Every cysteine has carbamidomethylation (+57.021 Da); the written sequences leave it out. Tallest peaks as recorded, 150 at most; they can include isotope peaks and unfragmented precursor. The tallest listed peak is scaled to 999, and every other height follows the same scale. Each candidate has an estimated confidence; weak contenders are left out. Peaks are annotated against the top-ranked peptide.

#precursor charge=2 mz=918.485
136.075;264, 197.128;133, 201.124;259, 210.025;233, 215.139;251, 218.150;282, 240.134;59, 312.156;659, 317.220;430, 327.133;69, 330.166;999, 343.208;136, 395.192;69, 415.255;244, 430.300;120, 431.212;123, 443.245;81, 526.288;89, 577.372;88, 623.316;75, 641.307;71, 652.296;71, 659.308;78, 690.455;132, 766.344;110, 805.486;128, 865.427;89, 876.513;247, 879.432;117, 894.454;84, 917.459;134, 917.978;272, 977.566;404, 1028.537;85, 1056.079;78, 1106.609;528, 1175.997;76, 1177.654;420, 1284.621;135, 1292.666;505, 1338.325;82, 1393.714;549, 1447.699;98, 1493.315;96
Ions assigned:
218.150	y2
317.220	y3
430.300	y4
577.372	y5
690.455	y6
805.486	y7
876.513	y8
977.566	y9
1106.609	y10
1177.654	y11
1292.666	y12
1393.714	y13
215.139	b2
330.166	b3
443.245	b4
201.124	y2-NH3
197.128	b2-H2O
312.156	b3-H2O
526.288	b5-H2O
641.307	b6-H2O
415.255	a4
431.212	int(TDLT)
Proposed peptide: LTDLTDAETADLFIVAK (prob. 0.99)
Modified residues: none
Calculated mass: 1834.9564 Da
Bond coverage: 14 of 16
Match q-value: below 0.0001
Precursor neutral mass: 1834.955 Da
Order taken from the database: L1-T2, A16-K17

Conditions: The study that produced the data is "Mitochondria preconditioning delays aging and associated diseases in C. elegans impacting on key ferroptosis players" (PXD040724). The origin of the sample is Caenorhabditis elegans. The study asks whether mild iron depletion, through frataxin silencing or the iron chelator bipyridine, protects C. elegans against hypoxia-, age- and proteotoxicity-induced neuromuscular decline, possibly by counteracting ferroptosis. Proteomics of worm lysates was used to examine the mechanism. Recorded for this sample: material: whole worms; extract: tryptic digest of worm lysate. Protease for the digest: trypsin. Which instrument? Q Exactive.